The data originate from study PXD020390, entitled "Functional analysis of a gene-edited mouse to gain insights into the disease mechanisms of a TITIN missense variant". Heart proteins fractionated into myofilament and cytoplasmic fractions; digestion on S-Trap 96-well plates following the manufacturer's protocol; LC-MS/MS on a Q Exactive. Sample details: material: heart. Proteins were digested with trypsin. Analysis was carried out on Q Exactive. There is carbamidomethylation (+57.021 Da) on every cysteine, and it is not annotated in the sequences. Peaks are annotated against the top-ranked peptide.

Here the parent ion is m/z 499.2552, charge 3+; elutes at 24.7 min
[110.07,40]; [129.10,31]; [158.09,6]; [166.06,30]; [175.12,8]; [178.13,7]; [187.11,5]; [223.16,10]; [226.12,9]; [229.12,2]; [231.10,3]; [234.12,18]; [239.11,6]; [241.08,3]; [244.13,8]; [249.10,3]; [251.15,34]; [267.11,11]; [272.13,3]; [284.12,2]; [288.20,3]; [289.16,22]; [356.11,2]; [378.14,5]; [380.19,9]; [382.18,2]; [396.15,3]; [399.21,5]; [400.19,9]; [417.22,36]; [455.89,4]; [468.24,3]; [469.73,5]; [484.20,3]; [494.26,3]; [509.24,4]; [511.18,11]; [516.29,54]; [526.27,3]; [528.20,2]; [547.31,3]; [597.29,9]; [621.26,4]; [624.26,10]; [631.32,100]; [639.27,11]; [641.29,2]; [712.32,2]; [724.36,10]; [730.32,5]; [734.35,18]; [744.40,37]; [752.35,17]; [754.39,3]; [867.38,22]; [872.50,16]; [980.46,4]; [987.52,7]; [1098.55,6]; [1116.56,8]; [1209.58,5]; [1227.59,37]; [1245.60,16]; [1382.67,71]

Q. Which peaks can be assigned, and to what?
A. 175.12 -> y1, 289.16 -> y3, 417.22 -> y4, 516.29 -> y5, 631.32 -> y6, 744.40 -> y7, 872.50 -> y8, 987.52 -> y9, 494.26 -> y9^2, 1116.56 -> y10, 1245.60 -> y11, 1382.67 -> y12, 251.15 -> b2, 380.19 -> b3, 509.24 -> b4, 624.26 -> b5, 752.35 -> b6, 980.46 -> b8, 158.09 -> y1-17, 272.13 -> y3-17, 399.21 -> y4-18, 400.19 -> y4-17, 1098.55 -> y10-18, 1227.59 -> y11-18, 734.35 -> b6-18, 223.16 -> a2, 724.36 -> a6, 229.12 -> ID internal, 239.11 -> HE-28 internal, 244.13 -> DK internal, 249.10 -> HE-18 internal, 267.11 -> HE internal, 378.14 -> HEE-18 internal, 396.15 -> HEE internal, 511.18 -> HEED internal, 110.07 -> immonium H

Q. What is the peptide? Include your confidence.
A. IHEEDKIDVQGGR 0.99

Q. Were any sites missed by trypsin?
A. Count: 1. Location: after K6.